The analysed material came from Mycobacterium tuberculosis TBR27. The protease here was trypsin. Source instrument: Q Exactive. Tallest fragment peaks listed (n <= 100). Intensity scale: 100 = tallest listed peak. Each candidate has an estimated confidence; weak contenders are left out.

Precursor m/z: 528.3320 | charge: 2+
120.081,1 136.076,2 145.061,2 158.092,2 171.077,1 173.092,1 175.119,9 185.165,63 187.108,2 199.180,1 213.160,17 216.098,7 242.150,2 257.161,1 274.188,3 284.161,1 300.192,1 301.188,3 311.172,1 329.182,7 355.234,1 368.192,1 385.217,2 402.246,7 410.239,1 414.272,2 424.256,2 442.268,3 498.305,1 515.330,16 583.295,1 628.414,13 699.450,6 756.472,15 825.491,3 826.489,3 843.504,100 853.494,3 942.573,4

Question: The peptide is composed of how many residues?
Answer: Number of residues: 10.

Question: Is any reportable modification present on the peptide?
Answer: No, none to report.

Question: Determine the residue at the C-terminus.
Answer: R = arginine.

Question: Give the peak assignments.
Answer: 175.119 [y1 +R] | 274.188 [y2 +V] | 402.246 [y3 +Q] | 515.330 [y4 +L] | 628.414 [y5 +L] | 699.450 [y6 +A] | 756.472 [y7 +G] | 843.504 [y8 +S] | 942.573 [y9 +V] | 213.160 [b2 +LV] | 300.192 [b3 +S] | 158.092 [y1-17] | 257.161 [y2-17] | 385.217 [y3-17] | 498.305 [y4-17] | 825.491 [y8-18] | 410.239 [b5-18] | 185.165 [a2] | 145.061 [internal SG] | 187.108 [internal VS] | 216.098 [internal SGA] | 242.150 [internal LQ] | 329.182 [internal SGAL] | 355.234 [internal LLQ] | 826.489 [y8-18 isotope]

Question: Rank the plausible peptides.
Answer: LVSGALLQVR, probability 99%

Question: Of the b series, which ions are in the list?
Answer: b2 and b3.

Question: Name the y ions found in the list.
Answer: y1, y2, y3, y4, y5, y6, y7, y8 and y9.